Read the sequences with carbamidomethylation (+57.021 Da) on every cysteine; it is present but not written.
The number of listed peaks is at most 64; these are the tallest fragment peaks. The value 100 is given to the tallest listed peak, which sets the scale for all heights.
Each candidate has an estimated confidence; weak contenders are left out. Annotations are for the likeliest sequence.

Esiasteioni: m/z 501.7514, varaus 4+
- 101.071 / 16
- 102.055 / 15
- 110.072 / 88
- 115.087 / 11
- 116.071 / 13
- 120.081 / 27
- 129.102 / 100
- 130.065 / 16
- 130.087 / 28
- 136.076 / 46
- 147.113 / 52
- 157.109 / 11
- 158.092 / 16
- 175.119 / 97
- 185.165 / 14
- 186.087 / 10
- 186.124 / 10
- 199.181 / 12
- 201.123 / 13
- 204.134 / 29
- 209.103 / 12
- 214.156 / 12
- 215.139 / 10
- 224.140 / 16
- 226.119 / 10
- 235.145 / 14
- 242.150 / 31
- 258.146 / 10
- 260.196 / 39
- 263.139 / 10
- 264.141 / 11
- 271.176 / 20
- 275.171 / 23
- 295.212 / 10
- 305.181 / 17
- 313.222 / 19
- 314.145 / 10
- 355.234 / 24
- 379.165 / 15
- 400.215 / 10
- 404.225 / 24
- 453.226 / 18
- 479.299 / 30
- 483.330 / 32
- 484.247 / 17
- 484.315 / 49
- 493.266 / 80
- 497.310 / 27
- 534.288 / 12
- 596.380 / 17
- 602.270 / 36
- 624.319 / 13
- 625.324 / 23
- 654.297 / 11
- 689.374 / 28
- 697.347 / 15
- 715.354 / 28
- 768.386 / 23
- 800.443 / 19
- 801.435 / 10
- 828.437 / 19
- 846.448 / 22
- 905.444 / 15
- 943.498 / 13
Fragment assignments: 147.11: y1 | 204.13: y2 | 305.18: y3 | 534.29: y5 | 697.35: y6 | 768.39: y7 | 905.44: y8 | 453.23: y8²⁺ | 654.30: y12²⁺ | 313.22: b3 | 497.31: b5 | 596.38: b6 | 129.10: y1-H2O | 130.09: y1-NH3 | 186.12: y2-H2O | 602.27: y11-NH3²⁺ | 295.21: b3-H2O | 479.30: b5-H2O | 101.07: imm. Q | 102.06: imm. E | 110.07: imm. H | 136.08: imm. Y
Peptide call: KALPSVTSDEAHAYTQTGK (fairly high, 90%)
PTMs: none
Elemental formula: C86H138N24O31
Calculated monoisotopic mass: 2002.9960 Da
Precursor error: -9.7 ppm
Intensity explained: 41%
Cleavages seen: 11 of 18
Protein match: Isoleucine--tRNA ligase, cytoplasmic (NCU03575, Q1K4T0)
Residues: 911-929
Taxon: Neurospora crassa
Observed mass: 2002.976 Da

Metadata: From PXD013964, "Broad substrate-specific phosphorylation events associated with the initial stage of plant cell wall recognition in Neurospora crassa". The sample material stems from Neurospora crassa. Conditions of this sample: strain: FGSC 2489; genotype: wild type; medium: Vogel's salts, pre-grown on 2% sucrose; treatment: glucomannodextrins; dose: 2 mM; time: 2 minute. Peptides were produced with trypsin as the protease. The mass spectrometer used for acquisition was Q Exactive.